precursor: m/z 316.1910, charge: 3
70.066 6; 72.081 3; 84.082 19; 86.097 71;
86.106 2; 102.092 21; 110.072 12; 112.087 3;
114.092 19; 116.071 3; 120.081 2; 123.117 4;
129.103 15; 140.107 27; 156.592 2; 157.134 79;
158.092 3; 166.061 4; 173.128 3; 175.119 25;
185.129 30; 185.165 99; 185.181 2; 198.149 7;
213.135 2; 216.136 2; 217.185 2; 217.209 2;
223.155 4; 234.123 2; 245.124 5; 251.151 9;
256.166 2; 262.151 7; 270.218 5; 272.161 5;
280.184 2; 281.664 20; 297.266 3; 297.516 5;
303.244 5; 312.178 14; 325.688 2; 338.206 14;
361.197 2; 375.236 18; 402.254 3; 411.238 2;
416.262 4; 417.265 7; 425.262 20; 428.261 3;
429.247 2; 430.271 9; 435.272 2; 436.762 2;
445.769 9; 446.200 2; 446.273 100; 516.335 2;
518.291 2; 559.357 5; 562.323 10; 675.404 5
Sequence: SK(prop)LHIHR (fairly high, 90%)
Modified residues: propionylation on K2
Chemical formula: C42H71N15O10
Monoisotopic mass: 945.5508 Da
Bonds covered: 6 of 6
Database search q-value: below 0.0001
Observed mass: 945.551 Da
Order taken from the database: none
Peak annotations:
86.097,imm(L/I)
110.072,imm(H)
112.087,imm(R-NH3)
156.592,y2 2+
158.092,y1-NH3
175.119,y1
213.135,y3 2+
272.161,b2
281.664,y4 2+
312.178,y2
338.206,y5 2+
425.262,y3
430.271,y6 2+
435.272,int. K(prop)LH
562.323,y4
675.404,y5

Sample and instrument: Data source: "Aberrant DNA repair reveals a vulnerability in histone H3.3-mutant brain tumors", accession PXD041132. Sample species: Homo sapiens. Experimental condition: strain: U2OS; material: cells (histone gel bands from total extract). Digested with trypsin. Data were collected with HCD fragmentation on Q Exactive HF.